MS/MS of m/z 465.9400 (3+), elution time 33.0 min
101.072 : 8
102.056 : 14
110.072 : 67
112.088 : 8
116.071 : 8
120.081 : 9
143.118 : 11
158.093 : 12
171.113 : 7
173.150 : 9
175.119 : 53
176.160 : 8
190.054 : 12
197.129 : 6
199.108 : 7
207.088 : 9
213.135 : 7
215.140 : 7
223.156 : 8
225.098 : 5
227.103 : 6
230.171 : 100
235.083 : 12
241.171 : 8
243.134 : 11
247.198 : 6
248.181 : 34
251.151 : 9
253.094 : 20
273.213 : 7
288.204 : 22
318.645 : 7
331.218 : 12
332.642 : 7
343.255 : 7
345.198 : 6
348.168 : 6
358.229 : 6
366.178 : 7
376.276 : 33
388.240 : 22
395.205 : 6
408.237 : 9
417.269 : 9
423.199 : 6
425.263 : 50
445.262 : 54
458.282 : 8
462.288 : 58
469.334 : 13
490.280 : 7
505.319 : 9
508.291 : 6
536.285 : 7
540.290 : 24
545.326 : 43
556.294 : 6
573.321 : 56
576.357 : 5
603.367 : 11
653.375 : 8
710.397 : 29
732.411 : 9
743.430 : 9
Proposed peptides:
- (tmt)-TGGQLGLDHLR (90%)
Elemental formula: C57[13C]4H103N18[15N]O18
Error: +10.6 ppm
Bond coverage: 10 of 10
Protein: Rab3 GTPase-activating protein catalytic subunit (Rab3gap1, Q80UJ7)
Observed mass: 1394.798 Da
Assigned peaks: 101.072 is Imm-Q; 110.072 is Imm-H; 112.088 is Imm-R-NH3; 143.118 is LG-CO internal; 158.093 is y1-NH3+; 171.113 is LG internal; 175.119 is y1+; 213.135 is y3++; 223.156 is HL-CO internal; 225.098 is DH-CO internal; 230.171 is tag ion; 251.151 is HL internal; 253.094 is DH internal; 288.204 is y2+; 331.218 is b1+; 366.178 is LDH internal; 388.240 is b2+; 408.237 is y3-NH3+; 417.269 is a3+; 423.199 is GLDH internal; 425.263 is y3+; 445.262 is b3+; 540.290 is y4+; 545.326 is a4+; 556.294 is b4-NH3+; 573.321 is b4+; 653.375 is y5+; 710.397 is y6+; 743.430 is b6+

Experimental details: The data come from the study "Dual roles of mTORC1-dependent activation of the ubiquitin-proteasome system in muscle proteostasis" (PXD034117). Organism(s): Mus musculus. Sample conditions: material: skeletal muscle. Protease: trypsin. Measurements were performed with Q Exactive HF as the instrument.